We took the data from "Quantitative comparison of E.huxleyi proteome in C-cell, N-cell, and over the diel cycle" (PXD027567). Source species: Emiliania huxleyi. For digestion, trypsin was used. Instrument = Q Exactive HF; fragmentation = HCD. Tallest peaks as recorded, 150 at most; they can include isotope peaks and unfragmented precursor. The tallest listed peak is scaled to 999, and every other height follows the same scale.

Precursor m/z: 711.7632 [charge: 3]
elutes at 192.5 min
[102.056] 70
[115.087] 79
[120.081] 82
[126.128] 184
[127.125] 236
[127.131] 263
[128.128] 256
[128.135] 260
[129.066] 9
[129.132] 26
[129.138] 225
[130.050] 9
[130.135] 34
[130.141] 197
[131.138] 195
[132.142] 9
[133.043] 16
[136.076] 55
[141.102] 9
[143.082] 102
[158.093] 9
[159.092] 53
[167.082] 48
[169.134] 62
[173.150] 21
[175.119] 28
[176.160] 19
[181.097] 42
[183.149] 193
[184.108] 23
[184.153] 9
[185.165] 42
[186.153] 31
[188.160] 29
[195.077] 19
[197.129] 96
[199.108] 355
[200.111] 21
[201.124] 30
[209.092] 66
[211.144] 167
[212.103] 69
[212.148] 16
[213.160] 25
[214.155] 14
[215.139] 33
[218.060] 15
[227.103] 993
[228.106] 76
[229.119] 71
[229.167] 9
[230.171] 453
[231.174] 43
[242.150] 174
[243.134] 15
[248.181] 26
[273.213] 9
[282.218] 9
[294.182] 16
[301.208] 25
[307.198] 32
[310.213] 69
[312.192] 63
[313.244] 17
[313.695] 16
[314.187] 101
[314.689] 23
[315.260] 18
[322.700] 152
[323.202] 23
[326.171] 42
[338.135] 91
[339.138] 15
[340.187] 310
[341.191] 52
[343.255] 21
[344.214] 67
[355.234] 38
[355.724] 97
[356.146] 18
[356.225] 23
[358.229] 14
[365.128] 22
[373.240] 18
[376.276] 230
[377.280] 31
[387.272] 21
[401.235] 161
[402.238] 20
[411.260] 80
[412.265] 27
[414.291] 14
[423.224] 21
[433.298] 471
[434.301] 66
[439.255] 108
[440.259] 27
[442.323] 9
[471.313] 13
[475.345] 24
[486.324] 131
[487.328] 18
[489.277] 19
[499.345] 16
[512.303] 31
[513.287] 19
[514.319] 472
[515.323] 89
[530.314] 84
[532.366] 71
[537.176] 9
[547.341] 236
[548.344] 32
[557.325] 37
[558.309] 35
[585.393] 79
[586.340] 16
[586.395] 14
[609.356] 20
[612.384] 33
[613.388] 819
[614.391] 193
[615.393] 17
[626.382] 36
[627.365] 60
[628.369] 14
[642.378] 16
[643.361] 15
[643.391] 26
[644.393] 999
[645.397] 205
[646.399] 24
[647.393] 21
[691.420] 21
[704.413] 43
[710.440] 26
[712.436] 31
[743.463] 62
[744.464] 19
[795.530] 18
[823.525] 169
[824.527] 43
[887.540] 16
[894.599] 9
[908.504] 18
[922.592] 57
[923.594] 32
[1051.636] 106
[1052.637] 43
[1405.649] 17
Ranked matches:
1) [+229.1629]-NGLVPIVEPEIVPNGK[+229.1629] (0.99)
Molecular formula: C92[13C]8H167N21[15N]2O27 | Calculated mass: 2132.2611 Da | Precursor error: +3.1 ppm | Matched intensity: 84% | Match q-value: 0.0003 | Source protein: fructose-bisphosphate aldolase (EHUX00137_LOCUS43421, A0A6T0BKL7) | Protein positions: 190-205 | Protein's organism: Emiliania huxleyi | Precursor neutral mass: 2132.268 Da
Ion assignments: 102.06 is imm E; 126.13 is reporter; 127.13 is reporter; 127.13 is reporter; 128.13 is reporter; 128.14 is reporter; 129.13 is reporter; 129.14 is reporter; 130.14 is reporter; 130.14 is reporter; 131.14 is reporter; 132.14 is reporter isotope; 169.13 is internal VP-CO; 183.15 is internal PI-CO; 184.11 is internal PN-CO; 184.15 is internal PI-CO isotope; 185.17 is internal LV-CO; 197.13 is internal VP; 199.11 is internal EP-CO; 200.11 is internal EP-CO isotope; 201.12 is internal VE-CO; 209.09 is internal EP-H2O; 211.14 is internal PI; 212.10 is internal PN; 212.15 is internal PI isotope; 213.16 is internal LV; 215.14 is internal EI-CO; 227.10 is internal EP; 228.11 is internal EP isotope; 229.12 is internal VE; 230.17 is cleaved tag; 231.17 is cleaved tag isotope; 243.13 is internal EI; 310.21 is internal LVP; 314.19 is y4-NH3 2+; 314.69 is y4-NH3 2+ isotope; 322.70 is y4 2+; 323.20 is y4 2+ isotope; 326.17 is internal VEP; 338.14 is internal EPE-H2O; 339.14 is internal EPE-H2O isotope; 340.19 is internal PEI; 341.19 is internal PEI isotope; 344.21 is b1; 356.15 is internal EPE; 373.24 is a2; 376.28 is y1; 377.28 is y1 isotope; 401.24 is b2; 402.24 is b2 isotope; 433.30 is y2; 434.30 is y2 isotope; 439.26 is internal PIVE; 440.26 is internal PIVE isotope; 486.32 is a3; 487.33 is a3 isotope; 514.32 is b3; 515.32 is b3 isotope; 530.31 is y3-NH3; 547.34 is y3; 548.34 is y3 isotope; 585.39 is a4; 586.40 is a4 isotope; 613.39 is b4; 614.39 is b4 isotope; 615.39 is b4 2nd isotope; 626.38 is y4-H2O; 627.37 is y4-NH3; 628.37 is y4-NH3 isotope; 644.39 is y4; 645.40 is y4 isotope; 646.40 is y4 2nd isotope; 743.46 is y5; 744.46 is y5 isotope; 795.53 is a6; 823.53 is b6; 824.53 is b6 isotope; 894.60 is a7; 922.59 is b7; 923.59 is b7 isotope; 1051.64 is b8; 1052.64 is b8 isotope